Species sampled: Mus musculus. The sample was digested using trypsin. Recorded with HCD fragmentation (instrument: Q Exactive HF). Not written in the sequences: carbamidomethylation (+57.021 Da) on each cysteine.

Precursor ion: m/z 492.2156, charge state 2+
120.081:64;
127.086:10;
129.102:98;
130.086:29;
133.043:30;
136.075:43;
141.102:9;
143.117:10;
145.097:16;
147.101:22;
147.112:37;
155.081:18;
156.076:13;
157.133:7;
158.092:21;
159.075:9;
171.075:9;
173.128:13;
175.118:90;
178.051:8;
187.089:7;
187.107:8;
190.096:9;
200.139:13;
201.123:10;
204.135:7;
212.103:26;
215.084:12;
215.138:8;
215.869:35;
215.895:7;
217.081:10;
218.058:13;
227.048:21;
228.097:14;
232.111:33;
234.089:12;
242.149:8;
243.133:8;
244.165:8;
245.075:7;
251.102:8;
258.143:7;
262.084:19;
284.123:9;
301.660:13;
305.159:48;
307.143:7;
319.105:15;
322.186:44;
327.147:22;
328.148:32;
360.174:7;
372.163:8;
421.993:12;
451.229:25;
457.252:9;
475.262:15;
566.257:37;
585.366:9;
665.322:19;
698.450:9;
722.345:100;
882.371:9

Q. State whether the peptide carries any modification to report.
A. No, none to report.

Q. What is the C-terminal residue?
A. Arginine, R.

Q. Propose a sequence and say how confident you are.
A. TCGVDEFR, very high, 99%

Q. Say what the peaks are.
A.
- 120.081: imm F
- 133.043: imm C(cam)
- 158.092: y1-NH3
- 175.118: y1
- 234.089: a2
- 262.084: b2
- 305.159: y2-NH3
- 319.105: b3
- 322.186: y2
- 451.229: y3
- 566.257: y4
- 665.322: y5
- 722.345: y6
- 882.371: y7

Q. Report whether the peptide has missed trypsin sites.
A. Zero.

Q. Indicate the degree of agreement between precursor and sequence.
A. The expected m/z is 492.2162, making the error -1.2 ppm.

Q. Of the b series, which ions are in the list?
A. b2 and b3.